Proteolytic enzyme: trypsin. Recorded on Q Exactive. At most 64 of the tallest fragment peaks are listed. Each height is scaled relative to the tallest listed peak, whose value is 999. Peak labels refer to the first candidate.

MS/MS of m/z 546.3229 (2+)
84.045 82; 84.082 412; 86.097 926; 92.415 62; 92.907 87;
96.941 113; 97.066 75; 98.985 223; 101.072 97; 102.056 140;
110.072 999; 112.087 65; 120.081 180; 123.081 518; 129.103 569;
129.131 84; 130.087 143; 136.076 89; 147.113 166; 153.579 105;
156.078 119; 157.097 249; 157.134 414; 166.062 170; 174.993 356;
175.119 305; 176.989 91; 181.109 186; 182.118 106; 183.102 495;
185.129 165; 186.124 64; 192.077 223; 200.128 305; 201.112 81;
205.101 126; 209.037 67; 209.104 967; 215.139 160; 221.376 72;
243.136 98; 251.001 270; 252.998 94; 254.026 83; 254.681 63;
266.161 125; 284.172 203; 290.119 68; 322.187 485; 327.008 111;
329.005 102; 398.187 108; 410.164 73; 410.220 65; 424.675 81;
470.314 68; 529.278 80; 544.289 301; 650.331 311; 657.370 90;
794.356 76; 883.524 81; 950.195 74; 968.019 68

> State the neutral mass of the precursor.
1090.631 Da; that is (m/z − 1.00728) times 2.

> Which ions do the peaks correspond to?
  84.082 imm(K-NH3)
  86.097 imm(L/I)
  110.072 imm(H)
  129.103 y1-H2O
  130.087 y1-NH3
  136.076 imm(Y)
  147.113 y1
  181.109 a2
  209.104 b2
  266.161 y2-H2O
  284.172 y2
  322.187 b3
  544.289 y4
  657.370 y5

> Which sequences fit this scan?
AHLILPYHK, very high

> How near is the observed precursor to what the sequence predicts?
Error in ppm: +2.3 (calculated m/z 546.3217).

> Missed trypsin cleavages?
None.